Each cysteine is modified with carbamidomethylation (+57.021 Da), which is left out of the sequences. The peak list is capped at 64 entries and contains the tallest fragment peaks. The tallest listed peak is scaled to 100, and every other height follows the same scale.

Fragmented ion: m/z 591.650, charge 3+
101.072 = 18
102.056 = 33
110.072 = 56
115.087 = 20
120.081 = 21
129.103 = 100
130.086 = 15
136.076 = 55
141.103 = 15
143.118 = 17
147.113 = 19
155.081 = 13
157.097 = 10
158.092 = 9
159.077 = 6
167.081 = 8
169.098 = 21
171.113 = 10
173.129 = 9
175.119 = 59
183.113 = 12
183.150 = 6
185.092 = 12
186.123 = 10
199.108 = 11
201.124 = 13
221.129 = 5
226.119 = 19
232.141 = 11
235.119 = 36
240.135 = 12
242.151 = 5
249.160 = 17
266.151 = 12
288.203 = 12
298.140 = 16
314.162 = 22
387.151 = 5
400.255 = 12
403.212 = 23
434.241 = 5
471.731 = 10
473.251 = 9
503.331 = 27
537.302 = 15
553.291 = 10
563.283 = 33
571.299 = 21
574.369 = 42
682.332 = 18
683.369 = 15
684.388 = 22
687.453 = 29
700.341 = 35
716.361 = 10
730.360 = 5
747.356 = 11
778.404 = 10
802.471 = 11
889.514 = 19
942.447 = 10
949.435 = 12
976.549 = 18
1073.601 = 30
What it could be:
1. HPPAPAEPSSDLASKLR (very strong)
PTMs: none | Theoretical neutral mass: 1771.9217 Da | Backbone bonds with an ion: 11 of 16 | Order not fixed by the main ion series: H1-P2, P3-A4, P5-A6, S10-D11, S14-K15
What each peak is: 102.056 [E immonium]; 110.072 [H immonium]; 141.103 [internal PA-CO]; 157.097 [internal PS-CO]; 158.092 [y1-NH3]; 159.077 [internal AS]; 167.081 [internal PS-H2O]; 169.098 [internal PA]; 175.119 [y1]; 185.092 [internal PS]; 235.119 [b2]; 240.135 [internal APA]; 266.151 [internal PPA]; 288.203 [y2]; 298.140 [internal PAE]; 314.162 [b3-H2O]; 387.151 [internal PSSD]; 400.255 [internal LASK]; 403.212 [b4]; 434.241 [internal PPAPA]; 503.331 [y4]; 537.302 [y10²⁺]; 553.291 [b6-H2O]; 563.283 [internal PPAPAE]; 571.299 [b6]; 574.369 [y5]; 682.332 [b7-H2O]; 687.453 [y6]; 700.341 [b7]; 889.514 [y8]; 976.549 [y9]; 1073.601 [y10]

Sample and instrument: Sample source (organism): Homo sapiens. The sample: material: primary fibroblasts; treatment: untreated control; extract: nuclear protein fraction; method: LC-MS/MS Q Exactive, data-dependent, label-free. Proteolytic enzyme: trypsin. Fragmentation = HCD.